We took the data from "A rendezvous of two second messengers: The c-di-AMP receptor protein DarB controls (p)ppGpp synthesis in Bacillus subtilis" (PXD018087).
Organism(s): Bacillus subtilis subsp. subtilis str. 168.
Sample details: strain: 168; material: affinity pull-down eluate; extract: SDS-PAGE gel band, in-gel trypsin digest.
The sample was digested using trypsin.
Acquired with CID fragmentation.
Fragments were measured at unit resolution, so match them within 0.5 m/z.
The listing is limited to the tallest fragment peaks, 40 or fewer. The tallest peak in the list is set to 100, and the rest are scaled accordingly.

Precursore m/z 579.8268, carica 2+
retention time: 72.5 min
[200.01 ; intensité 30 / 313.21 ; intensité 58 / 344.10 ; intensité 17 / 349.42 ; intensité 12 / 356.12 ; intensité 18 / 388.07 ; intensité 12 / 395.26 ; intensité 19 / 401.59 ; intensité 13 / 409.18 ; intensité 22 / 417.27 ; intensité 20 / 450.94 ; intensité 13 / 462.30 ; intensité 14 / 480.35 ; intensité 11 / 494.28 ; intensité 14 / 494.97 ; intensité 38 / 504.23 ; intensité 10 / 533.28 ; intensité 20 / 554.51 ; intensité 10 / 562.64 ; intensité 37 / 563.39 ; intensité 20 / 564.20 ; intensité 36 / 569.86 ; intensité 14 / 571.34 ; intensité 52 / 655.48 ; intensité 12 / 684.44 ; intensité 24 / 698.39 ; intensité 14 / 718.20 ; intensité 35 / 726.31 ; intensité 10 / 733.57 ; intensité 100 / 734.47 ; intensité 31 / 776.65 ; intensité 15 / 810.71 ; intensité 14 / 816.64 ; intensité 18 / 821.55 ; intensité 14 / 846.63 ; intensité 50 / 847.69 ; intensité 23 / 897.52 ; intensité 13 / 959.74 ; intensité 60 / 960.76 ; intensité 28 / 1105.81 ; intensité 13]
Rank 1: AQLLGVDLSSR (99%)
Mods: none
Molecular formula: C49H87N15O17
Calculated mass: 1157.6404 Da
Precursor mass error: -1.2 ppm
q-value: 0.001
Protein: Uncharacterized protein YsfB (ysfB, P94536)
Neutral mass: 1157.639 Da
Order not fixed by the main ion series: A1-Q2, G5-D7, S10-R11
Peak identities: b2 (200.01); b3 (313.21); y3 (349.42); y4 (462.30); y9^2+ (480.35); a6 (554.51); y7 (733.57); y7 iso1 (734.47); b8 (810.71); y8 (846.63); y8 iso1 (847.69); b9 (897.52); y9 (959.74); y9 iso1 (960.76)